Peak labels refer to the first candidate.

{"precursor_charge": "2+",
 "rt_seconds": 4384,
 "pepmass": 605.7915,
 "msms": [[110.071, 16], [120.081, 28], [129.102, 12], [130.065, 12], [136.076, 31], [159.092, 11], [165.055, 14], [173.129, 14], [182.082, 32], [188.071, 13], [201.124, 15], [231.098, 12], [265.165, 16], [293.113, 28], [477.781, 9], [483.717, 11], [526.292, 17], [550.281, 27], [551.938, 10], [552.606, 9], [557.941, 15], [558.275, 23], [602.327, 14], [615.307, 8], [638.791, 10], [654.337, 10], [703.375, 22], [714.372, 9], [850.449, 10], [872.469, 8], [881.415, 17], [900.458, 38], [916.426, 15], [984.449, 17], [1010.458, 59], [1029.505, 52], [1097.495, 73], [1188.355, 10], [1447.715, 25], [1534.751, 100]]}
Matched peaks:
imm. Y	136.076
imm. W	159.092
a2	173.129
y1	182.082
b2	201.124
y2-H2O	293.113
b5	615.307
b6	714.372
a7	872.469
y6	881.415
b7	900.458
y7	1010.458
b8	1029.505
y8	1097.495
Sequence: LSEERVWEY
Conf.: 0.99
Could also be: none in contention
Mods: none
Intensity explained: 45%
Bonds covered: 7 of 8
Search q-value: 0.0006
Protein's organism: Homo sapiens
Neutral mass: 1209.568 Da
Order taken from the database: E4-R5

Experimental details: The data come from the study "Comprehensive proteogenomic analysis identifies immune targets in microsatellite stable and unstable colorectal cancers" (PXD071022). The material is from Homo sapiens. Sample details: material: primary tumor tissue (colon); clinical group: colorectal signet ring cell carcinoma; extract: HLA class I peptides (W6/32 immunoprecipitation). Protease digestion: not performed. Data were collected on Orbitrap Ascend.